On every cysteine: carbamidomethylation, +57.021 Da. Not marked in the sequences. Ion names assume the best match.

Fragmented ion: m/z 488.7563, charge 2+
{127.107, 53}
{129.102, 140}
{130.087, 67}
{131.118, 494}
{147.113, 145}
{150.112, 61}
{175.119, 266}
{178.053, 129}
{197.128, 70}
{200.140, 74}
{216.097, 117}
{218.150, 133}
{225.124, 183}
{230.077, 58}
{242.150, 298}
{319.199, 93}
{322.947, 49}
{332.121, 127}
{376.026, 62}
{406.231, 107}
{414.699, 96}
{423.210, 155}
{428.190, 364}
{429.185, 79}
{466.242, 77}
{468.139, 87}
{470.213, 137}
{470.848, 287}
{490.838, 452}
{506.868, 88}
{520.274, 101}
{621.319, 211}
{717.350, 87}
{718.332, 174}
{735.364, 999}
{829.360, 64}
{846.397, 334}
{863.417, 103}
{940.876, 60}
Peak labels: y1-H2O at 129.102, y1-NH3 at 130.087, y1 at 147.113, y2-H2O at 200.140, int. NT at 216.097, y2 at 218.150, b2-NH3 at 225.124, b2 at 242.150, y3 at 319.199, y4 at 406.231, y8-H2O 2+ at 423.210, y5 at 520.274, y6 at 621.319, y7-H2O at 717.350, y7-NH3 at 718.332, y7 at 735.364, y8-NH3 at 846.397, y8 at 863.417
Sequence: LQNTNSTAK
Conf.: 99%
Also possible: -
Modified residues: none | Molecular formula: C39H69N13O16 | Error: -0.5 ppm | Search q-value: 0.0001 | Observed mass: 975.498 Da | Order taken from the database: none

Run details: Peptides were produced with trypsin as the protease. Acquired on Q Exactive with HCD.